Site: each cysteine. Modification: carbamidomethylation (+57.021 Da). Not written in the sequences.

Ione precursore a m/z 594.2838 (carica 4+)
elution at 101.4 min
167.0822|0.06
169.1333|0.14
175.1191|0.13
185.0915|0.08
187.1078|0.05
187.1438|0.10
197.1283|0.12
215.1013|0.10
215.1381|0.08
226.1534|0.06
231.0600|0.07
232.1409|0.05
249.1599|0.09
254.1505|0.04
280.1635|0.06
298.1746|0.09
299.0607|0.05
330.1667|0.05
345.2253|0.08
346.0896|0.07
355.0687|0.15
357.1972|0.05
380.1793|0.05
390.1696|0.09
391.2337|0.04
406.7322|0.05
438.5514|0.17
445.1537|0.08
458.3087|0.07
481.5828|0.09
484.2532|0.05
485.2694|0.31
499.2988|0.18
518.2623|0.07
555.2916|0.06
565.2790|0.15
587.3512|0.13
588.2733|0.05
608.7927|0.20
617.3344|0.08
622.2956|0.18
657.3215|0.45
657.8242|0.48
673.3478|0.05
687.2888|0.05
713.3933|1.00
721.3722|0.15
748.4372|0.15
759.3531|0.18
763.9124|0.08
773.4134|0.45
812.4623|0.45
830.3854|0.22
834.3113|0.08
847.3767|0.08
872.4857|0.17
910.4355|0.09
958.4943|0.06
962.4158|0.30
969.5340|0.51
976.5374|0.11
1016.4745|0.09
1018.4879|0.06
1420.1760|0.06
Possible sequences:
  KM(+15.99)EIVDDDVPSLWAHGFQDR, 0.99
PTMs: oxidation on M2 | Precursor error: +0.1 ppm | Protein: Beta-crystallin B3 (Crybb3, Q9JJU9) | Position in protein: 128-147 | Organism: Mus musculus | Observed mass: 2373.106 Da
Explained peaks: y1 (175.1191); y4 (565.2790); y5 (622.2956); y6 (759.3531); y6++ (380.1793); y7 (830.3854); y8 (1016.4745); y10++ (608.7927); y11++ (657.3215); y11+++ (438.5514); b4 (518.2623); b5 (617.3344); b7 (847.3767); b8 (962.4158); internal PSL-H2O (280.1635); internal PSL (298.1746); internal DDD (346.0896); internal M(+15.99)EI (390.1696); internal VDDD (445.1537); internal PSLW (484.2532); internal PSLWA (555.2916); y11++ 13C (657.8242)
Probable second peptide in the scan: RTGAIVDVPVGEELLGR, 3+, precursor 594.34. Ions: y2 (232.1409); y3 (345.2253); y4 (458.3087); b5 (499.2988); y5 (587.3512); b7 (713.3933); y7 (773.4134); b8 (812.4623); y8 (872.4857); y9 (969.5340)

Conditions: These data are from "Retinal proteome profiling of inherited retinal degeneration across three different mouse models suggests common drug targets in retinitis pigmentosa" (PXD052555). The biological source of the sample is Mus musculus. Recorded for this sample: material: retina; genotype: Pde6b rd10 homozygous; health: retinitis pigmentosa model; time: postnatal day 38; setting: dark rearing to postnatal day 28, then cyclic light rearing for 9 days; sex: male. Digest: trypsin. Precursors were fragmented using HCD; instrument: Q Exactive.